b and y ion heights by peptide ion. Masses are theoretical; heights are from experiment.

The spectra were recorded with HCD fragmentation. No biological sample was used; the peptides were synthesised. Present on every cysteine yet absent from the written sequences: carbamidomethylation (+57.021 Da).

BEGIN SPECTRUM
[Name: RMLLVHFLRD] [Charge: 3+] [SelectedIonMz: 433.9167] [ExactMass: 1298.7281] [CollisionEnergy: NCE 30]
idx,m/z,rel_int,label
1,201.120,1,b3++
2,288.149,4,b2
3,290.146,4,y2
4,344.182,72,y5++
5,375.726,18,b6++
6,393.716,3,y6++
7,401.233,30,b3
8,403.230,27,y3
9,449.260,3,b7++
10,514.317,67,b4
11,550.298,100,y4
12,572.321,7,y9++
13,613.385,80,b5
14,687.357,48,y5
15,750.444,3,b6
16,786.426,7,y6
17,899.510,2,y7
END SPECTRUM

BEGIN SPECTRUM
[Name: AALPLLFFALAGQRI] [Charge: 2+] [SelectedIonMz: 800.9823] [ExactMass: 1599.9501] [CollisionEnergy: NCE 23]
idx,m/z,rel_int,label
1,143.081,17,b2
2,256.166,48,b3
3,288.203,25,y2
4,353.218,20,b4
5,416.262,16,y3
6,466.302,47,b5
7,473.283,100,y4
8,544.320,69,y5
9,568.335,1,y10++
10,579.386,50,b6
11,657.404,37,y6
12,673.403,23,y12++
13,726.455,15,b7
14,728.441,49,y7
15,735.435,4,b14++
16,873.523,11,b8
17,875.510,58,y8
18,944.560,7,b9
19,1022.578,31,y9
20,1057.644,3,b10
21,1128.682,3,b11
22,1135.662,7,y10
23,1248.746,2,y11
24,1345.799,3,y12
END SPECTRUM

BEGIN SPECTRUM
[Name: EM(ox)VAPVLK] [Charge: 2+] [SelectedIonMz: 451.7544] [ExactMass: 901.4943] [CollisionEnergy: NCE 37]
idx,m/z,rel_int,label
1,147.113,54,y1
2,260.197,100,y2
3,277.085,20,b2
4,359.265,8,y3
5,376.154,7,b3
6,447.191,2,b4
7,456.318,78,y4
8,527.355,34,y5
9,626.424,14,y6
10,643.312,2,b6
END SPECTRUM

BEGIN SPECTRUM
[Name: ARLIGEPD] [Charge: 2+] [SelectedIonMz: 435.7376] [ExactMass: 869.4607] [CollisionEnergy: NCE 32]
idx,m/z,rel_int,label
1,134.045,2,y1
2,228.146,7,b2
3,231.098,100,y2
4,341.230,6,b3
5,454.314,11,b4
6,511.335,17,b5
7,640.378,96,b6
END SPECTRUM

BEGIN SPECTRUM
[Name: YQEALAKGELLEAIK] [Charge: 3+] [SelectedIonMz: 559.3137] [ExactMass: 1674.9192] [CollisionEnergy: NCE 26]
idx,m/z,rel_int,label
1,147.113,4,y1
2,260.197,2,y2
3,292.129,26,b2
4,331.234,3,y3
5,421.172,5,b3
6,460.277,2,y4
7,492.209,2,b4
8,500.806,4,y9++
9,536.324,7,y10++
10,573.361,4,y5
11,592.866,8,y11++
12,628.385,22,y12++
13,676.330,1,b6
14,686.445,4,y6
15,692.906,100,y13++
16,756.935,21,y14++
17,815.487,1,y7
18,872.509,13,y8
19,1000.604,3,y9
20,1071.641,2,y10
END SPECTRUM

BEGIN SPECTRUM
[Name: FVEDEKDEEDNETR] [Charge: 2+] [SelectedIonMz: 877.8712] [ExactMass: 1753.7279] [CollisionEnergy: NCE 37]
idx,m/z,rel_int,label
1,175.119,21,y1
2,247.144,48,b2
3,276.167,49,y2
4,376.187,4,b3
5,491.214,9,b4
6,519.252,69,y4
7,568.247,17,y9++
8,620.256,3,b5
9,632.768,5,y10++
10,634.279,26,y5
11,690.281,7,y11++
12,754.803,7,y12++
13,763.322,29,y6
14,804.337,5,y13++
15,892.364,56,y7
16,992.421,3,b8
17,1007.391,100,y8
18,1135.486,40,y9
19,1264.529,21,y10
20,1379.556,24,y11
21,1508.598,24,y12
END SPECTRUM

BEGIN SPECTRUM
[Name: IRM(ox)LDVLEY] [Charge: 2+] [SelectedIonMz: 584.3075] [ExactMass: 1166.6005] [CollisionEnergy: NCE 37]
idx,m/z,rel_int,label
1,182.081,63,y1
2,270.192,4,b2
3,311.124,2,y2
4,323.173,11,b5++
5,372.707,1,b6++
6,417.228,3,b3
7,530.312,4,b4
8,645.339,100,b5
9,744.407,73,b6
10,857.491,25,b7
11,986.534,8,b8
END SPECTRUM

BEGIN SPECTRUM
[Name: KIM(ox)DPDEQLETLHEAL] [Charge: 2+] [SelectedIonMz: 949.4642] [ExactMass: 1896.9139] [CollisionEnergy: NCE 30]
idx,m/z,rel_int,label
1,242.186,14,b2
2,389.222,11,b3
3,469.241,73,y4
4,487.218,8,b8++
5,504.249,88,b4
6,543.760,9,b9++
7,582.325,8,y5
8,608.282,10,b10++
9,658.806,10,b11++
10,683.372,21,y6
11,697.844,9,y12++
12,716.328,16,b6
13,783.877,67,b13++
14,812.415,9,y7
15,848.398,100,b14++
16,883.917,82,b15++
17,973.430,15,b8
18,1086.514,10,b9
19,1182.600,9,y10
20,1215.556,10,b10
21,1316.604,7,b11
22,1394.680,31,y12
23,1429.688,18,b12
END SPECTRUM

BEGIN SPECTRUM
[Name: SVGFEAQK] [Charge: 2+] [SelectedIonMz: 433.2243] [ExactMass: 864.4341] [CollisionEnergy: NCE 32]
idx,m/z,rel_int,label
1,147.113,7,y1
2,187.108,30,b2
3,244.129,4,b3
4,275.171,13,y2
5,346.208,24,y3
6,475.251,12,y4
7,622.320,7,y5
8,679.341,100,y6
9,778.409,1,y7
END SPECTRUM

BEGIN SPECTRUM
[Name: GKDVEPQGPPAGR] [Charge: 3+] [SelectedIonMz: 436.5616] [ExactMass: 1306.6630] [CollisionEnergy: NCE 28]
idx,m/z,rel_int,label
1,175.119,6,y1
2,186.124,7,b2
3,200.619,5,y4++
4,232.140,3,y2
5,249.145,42,y5++
6,277.656,5,y6++
7,301.151,5,b3
8,303.178,5,y3
9,313.661,4,b6++
10,377.690,5,b7++
11,390.212,19,y8++
12,400.230,100,y4
13,406.201,8,b8++
14,497.283,56,y5
15,529.262,41,b5
16,554.305,94,y6
17,626.314,9,b6
18,682.363,8,y7
19,754.373,5,b7
20,779.416,1,y8
21,811.394,16,b8
END SPECTRUM

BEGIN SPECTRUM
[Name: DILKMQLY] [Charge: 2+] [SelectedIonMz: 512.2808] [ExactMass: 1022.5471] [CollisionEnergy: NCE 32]
idx,m/z,rel_int,label
1,182.081,100,y1
2,229.118,53,b2
3,295.165,20,y2
4,342.202,12,b3
5,365.202,2,b6++
6,423.224,5,y3
7,470.297,7,b4
8,554.264,5,y4
9,601.338,17,b5
10,682.359,26,y5
11,729.396,45,b6
12,795.443,53,y6
13,842.480,11,b7
END SPECTRUM